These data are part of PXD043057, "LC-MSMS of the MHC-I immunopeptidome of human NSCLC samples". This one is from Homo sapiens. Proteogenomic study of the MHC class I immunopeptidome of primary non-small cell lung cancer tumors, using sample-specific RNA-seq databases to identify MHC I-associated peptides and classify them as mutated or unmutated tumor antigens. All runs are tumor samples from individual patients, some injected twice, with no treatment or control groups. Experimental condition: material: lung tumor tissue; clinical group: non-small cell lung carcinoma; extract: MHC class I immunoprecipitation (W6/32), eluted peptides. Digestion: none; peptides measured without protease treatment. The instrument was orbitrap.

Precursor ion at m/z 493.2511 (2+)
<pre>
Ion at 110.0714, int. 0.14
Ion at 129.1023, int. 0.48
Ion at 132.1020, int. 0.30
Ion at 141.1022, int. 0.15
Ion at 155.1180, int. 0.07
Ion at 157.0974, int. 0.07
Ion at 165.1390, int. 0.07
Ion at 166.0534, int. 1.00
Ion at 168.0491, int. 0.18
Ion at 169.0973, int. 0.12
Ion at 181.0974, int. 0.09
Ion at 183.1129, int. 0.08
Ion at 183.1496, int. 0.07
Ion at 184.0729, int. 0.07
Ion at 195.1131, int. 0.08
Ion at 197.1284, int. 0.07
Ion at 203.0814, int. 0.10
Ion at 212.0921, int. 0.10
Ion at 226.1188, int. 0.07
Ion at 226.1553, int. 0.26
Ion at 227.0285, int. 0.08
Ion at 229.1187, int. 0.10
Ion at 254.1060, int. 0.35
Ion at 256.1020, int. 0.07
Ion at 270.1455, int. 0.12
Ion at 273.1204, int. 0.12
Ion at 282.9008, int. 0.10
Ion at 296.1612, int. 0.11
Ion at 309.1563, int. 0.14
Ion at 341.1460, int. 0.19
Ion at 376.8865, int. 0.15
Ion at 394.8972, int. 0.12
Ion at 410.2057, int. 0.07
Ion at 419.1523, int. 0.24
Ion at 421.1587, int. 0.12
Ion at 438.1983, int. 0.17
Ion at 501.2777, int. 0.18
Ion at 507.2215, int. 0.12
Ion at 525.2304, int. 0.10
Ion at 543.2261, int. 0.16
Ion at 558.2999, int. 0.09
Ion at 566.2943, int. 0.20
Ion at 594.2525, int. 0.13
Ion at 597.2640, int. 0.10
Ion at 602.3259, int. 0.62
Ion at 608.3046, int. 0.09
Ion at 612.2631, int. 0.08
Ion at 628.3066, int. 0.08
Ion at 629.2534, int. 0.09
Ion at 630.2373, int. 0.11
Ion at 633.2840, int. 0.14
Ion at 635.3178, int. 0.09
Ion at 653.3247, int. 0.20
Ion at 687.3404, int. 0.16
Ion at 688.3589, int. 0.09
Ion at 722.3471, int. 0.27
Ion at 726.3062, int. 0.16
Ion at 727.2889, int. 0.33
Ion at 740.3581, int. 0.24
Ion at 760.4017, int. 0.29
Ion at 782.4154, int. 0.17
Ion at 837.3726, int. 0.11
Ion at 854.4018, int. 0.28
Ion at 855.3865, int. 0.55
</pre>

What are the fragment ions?
132.1020: y(1)
226.1553: b(2)
229.1187: y(2)-NH3
566.2943: b(6)
635.3178: b(7)-H2O
653.3247: b(7)
722.3471: b(8)-H2O
740.3581: b(8)
837.3726: b(9)-NH3
854.4018: b(9)

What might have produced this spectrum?
KPPGGESSNL
ID confidence: secure, 99%

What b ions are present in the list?
b2, b6, b7, b8 and b9.

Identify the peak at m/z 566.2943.
Ion: b(6). m/z: 566.2943. Corresponds to the first 6 residues (KPPGGE), charge 1+.

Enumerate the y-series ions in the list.
y1.

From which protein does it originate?
Jupiter microtubule associated homolog 2 (JPT2, Q9H910), residues 18 to 27.